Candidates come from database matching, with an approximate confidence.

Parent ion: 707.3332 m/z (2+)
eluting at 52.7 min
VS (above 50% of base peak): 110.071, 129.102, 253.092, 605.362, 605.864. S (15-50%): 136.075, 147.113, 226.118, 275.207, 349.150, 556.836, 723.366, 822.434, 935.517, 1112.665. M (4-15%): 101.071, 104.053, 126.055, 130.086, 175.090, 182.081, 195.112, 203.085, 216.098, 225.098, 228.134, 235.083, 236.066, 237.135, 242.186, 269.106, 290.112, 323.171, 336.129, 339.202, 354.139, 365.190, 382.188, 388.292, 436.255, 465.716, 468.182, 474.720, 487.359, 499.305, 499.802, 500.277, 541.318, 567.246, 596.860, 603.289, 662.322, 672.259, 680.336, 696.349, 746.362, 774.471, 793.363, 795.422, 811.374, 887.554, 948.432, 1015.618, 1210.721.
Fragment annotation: 101.071 [immonium Q]; 104.053 [immonium M]; 110.071 [immonium H]; 136.075 [immonium Y]; 182.081 [y1+]; 225.098 [a2+]; 235.083 [b2-H2O+]; 253.092 [b2+]; 336.129 [b3-H2O+]; 349.150 [y3-H2O+]; 354.139 [b3+]; 365.190 [internal HVQ]; 382.188 [internal LMH]; 465.716 [b8-H2O++]; 468.182 [b4+]; 474.720 [b8++]; 567.246 [b5+]; 603.289 [y5+]; 662.322 [b6-H2O+]; 680.336 [b6+]; 793.363 [b7-H2O+]; 811.374 [b7+]; 948.432 [b8+]
Likeliest peptide: DHTNVLMHVQGY 0.99
Formula: C61H92N18O19S
Monoisotopic mass: 1412.6507 Da
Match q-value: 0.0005
Observed mass: 1412.652 Da
Termini: one end was not made by the enzyme

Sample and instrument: Protein cleavage by trypsin. Tandem mass spectra were obtained on Q Exactive HF by means of HCD fragmentation.